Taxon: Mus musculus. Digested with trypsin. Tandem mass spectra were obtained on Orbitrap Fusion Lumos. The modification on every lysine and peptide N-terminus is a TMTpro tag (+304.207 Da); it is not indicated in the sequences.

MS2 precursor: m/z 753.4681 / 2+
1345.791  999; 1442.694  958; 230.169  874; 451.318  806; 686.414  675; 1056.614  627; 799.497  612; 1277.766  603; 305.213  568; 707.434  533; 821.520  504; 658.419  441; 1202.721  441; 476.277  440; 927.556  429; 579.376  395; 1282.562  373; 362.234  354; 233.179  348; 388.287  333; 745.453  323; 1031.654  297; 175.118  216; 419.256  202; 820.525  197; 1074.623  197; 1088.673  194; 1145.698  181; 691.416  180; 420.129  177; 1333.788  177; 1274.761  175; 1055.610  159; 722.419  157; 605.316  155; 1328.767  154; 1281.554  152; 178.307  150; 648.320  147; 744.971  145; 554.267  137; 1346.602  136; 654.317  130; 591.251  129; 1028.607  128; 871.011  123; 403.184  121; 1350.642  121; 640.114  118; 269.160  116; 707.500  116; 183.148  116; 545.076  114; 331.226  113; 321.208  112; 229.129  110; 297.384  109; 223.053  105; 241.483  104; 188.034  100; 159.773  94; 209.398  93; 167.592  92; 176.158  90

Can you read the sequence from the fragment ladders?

The precursor sits at m/z 753.4681 with charge 2+, so the neutral mass is 1504.922 Da.

The y ions, taken from the C-terminus, build up from water plus a proton (19.018):
y1 451.318: +432.300 = K(+304.21)
y2 579.376: +128.058 = Q
y3 707.434: +128.058 = Q
y4 820.525: +113.091 = L/I
Remaining mass between the last y ion and MH+: 685.40 = a gap (residues unknown)

b series read N-terminus first; origin at a proton (1.007):
b1 362.234: +361.227 = G with the terminal +304.21
b2 419.256: +57.022 = G
b3 476.277: +57.021 = G
b5 686.414: +210.137 = a gap consistent with L/I + P
b6 799.497: +113.083 = L/I
b7 927.556: +128.059 = Q
b8 1055.610: +128.054 = Q
From the final b ion to the full peptide (MH+, water subtracted): 432.31 = K(+304.21)

That gives GGG[gap 210.137]LQQK; these steps do not settle the rest. Each L may be isoleucine.

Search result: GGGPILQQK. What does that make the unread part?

210.137 Da is PI, whose residues add up to 210.137.
Its calculated mass is 1504.922 Da, and the precursor gives 1504.922.

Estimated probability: 0.99
Peak identities: y1 +K at 451.318, y2 +Q at 579.376, y3 +Q at 707.434, y4 +L at 820.525, b1 +G at 362.234, b2 +G at 419.256, b3 +G at 476.277, b5 +PI at 686.414, b6 +L at 799.497, b7 +Q at 927.556, b8 +Q at 1055.610, a5 at 658.419, whole tag at 305.213